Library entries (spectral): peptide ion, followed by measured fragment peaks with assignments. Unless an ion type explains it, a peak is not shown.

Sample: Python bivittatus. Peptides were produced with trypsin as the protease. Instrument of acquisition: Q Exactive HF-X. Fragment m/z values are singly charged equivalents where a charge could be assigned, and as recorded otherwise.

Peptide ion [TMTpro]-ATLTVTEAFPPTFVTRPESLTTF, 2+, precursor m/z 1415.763
305.214[7] = cleaved tag
348.256[5] = a1
376.251[24] = b1
477.299[20] = b2
562.390[4] = a3
590.383[21] = b3
673.420[9] = b4-H2O
691.431[26] = b4
762.505[4] = a5
772.488[13] = b5-H2O
790.499[18] = b5
891.547[12] = b6
1002.580[8] = b7-H2O
1020.590[21] = b7
1051.545[4] = y9
1091.626[42] = b8
1210.702[10] = a9
1238.695[32] = b9
1495.779[10] = y13
1575.813[7] = y14-NH3
1592.832[100] = y14
1739.901[22] = y15
1810.938[19] = y16
2041.029[22] = y18
2140.097[9] = y19
2241.147[12] = y20
2455.279[9] = y22
2564.393[5] = b21
2830.516[90] = precursor
Chance of being right: 99%

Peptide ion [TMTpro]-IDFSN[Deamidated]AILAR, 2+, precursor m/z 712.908
120.081[15] = immonium F
158.092[5] = y1-NH3
175.119[29] = y1
185.129[4] = int(AI)
229.130[6] = y2-NH3
246.156[6] = y2
305.214[16] = cleaved tag
342.214[6] = y3-NH3
359.240[3] = y3
390.304[8] = a1
418.299[16] = b1
533.326[14] = b2
543.362[100] = y5
658.388[11] = y6
680.393[4] = b3
745.421[4] = y7
767.426[4] = b4
882.453[17] = b5
892.489[26] = y8
953.491[14] = b6
1007.516[9] = y9
1066.573[6] = b7
1424.806[84] = precursor
Chance of being right: 99%

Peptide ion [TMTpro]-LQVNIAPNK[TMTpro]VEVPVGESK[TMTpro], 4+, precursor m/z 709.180
169.133[24] = int(VP-CO)
197.128[10] = int(VP)
212.103[5] = int(PN)
214.118[13] = int(VN)
254.150[4] = int(PVG)
305.214[13] = cleaved tag
418.298[25] = b1
451.320[16] = y1
518.362[4] = a2
538.352[27] = y2
546.357[72] = b2
644.404[24] = int(PNK[TMTpro])
645.426[43] = b3
667.395[7] = y3
724.416[43] = y4
731.474[5] = a4
743.474[16] = int(PNK[TMTpro]V)
759.468[100] = b4
823.485[10] = y5
844.558[4] = a5
872.516[30] = int(PNK[TMTpro]VE)
872.553[15] = b5
902.527[5] = y6-H2O
920.537[70] = y6
926.563[4] = b6-NH3
943.593[27] = b6
971.584[27] = int(PNK[TMTpro]VEV)
1019.605[7] = y7
1586.988[4] = b9
1815.098[19] = b11
1891.113[26] = y12
1914.167[7] = b12
Chance of being right: 99%